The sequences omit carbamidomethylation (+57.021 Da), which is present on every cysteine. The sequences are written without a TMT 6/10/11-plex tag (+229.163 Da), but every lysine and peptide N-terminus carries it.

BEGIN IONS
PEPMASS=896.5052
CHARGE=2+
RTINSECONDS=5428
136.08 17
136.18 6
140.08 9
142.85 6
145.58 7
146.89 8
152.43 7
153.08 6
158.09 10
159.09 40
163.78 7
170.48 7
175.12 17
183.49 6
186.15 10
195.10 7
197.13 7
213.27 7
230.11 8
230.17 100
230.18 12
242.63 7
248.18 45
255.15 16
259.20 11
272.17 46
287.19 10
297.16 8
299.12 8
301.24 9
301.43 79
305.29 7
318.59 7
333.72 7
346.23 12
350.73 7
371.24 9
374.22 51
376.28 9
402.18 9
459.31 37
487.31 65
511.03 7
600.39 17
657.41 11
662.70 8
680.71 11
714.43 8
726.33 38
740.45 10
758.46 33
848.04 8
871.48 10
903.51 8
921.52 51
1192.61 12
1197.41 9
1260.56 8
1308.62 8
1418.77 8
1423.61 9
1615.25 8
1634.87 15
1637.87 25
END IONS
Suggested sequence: GSLIGTYWNTVVPR (confidence 0.99)
Mods: only the fixed ones
Molecular formula: C80[13C]4H131N20[15N]O22
Share of listed intensity explained: 57%
Bonds covered: 10 of 13
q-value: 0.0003
Protein's organism: Mus musculus
Stretches of unproven order: W8-V11
Peak identities: 136.08 Imm-Y | 158.09 y(1)-NH3 | 159.09 Imm-W | 175.12 y(1) | 197.13 int(VP) | 230.17 cleaved tag | 255.15 y(2)-NH3 | 259.20 a(1) | 272.17 y(2) | 287.19 b(1) | 346.23 a(2) | 371.24 y(3) | 374.22 b(2) | 402.18 int(WNT) | 459.31 a(3) | 487.31 b(3) | 600.39 b(4) | 657.41 b(5) | 740.45 b(6)-H2O | 758.46 b(6) | 871.48 y(7) | 903.51 b(7)-H2O | 921.52 b(7) | 1192.61 y(10) | 1418.77 y(12)

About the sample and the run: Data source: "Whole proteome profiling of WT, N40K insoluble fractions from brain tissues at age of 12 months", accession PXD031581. The sample was sourced from Mus musculus. Experimental condition: run type: fraction series; material: hippocampus; time: 12 months of age; extract: RIPA-insoluble fraction (8 M urea, 2% SDS); tmt mix: wild type and N40K transgenic; fraction: 34. Digestion was done with trypsin. Note that the data were acquired on Q Exactive HF with HCD fragmentation.